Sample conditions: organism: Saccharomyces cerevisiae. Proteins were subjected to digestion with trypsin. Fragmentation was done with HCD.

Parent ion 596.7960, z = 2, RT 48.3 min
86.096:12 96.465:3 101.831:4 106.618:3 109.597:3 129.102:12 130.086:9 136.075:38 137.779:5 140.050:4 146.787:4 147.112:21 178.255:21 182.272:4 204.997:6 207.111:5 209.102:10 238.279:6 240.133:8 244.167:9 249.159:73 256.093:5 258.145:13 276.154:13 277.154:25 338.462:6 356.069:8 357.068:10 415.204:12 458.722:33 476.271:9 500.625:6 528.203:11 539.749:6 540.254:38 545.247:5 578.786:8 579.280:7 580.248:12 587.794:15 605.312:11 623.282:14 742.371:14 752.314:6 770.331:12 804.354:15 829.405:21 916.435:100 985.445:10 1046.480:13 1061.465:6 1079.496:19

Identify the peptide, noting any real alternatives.
LYSSHESIEK
Estimated confidence: 99%
Alternative assignments: -

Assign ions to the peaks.
| m/z | ion |
|---|---|
| 86.10 | immonium L/I |
| 129.10 | y1-H2O |
| 130.09 | y1-NH3 |
| 136.08 | immonium Y |
| 147.11 | y1 |
| 249.16 | a2 |
| 258.15 | y2-H2O |
| 276.15 | y2 |
| 277.15 | b2 |
| 415.20 | y7++ |
| 458.72 | y8++ |
| 476.27 | y4 |
| 540.25 | y9++ |
| 587.79 | parent-H2O++ |
| 605.31 | y5 |
| 742.37 | y6 |
| 804.35 | b7 |
| 829.41 | y7 |
| 916.44 | y8 |
| 1046.48 | b9 |
| 1079.50 | y9 |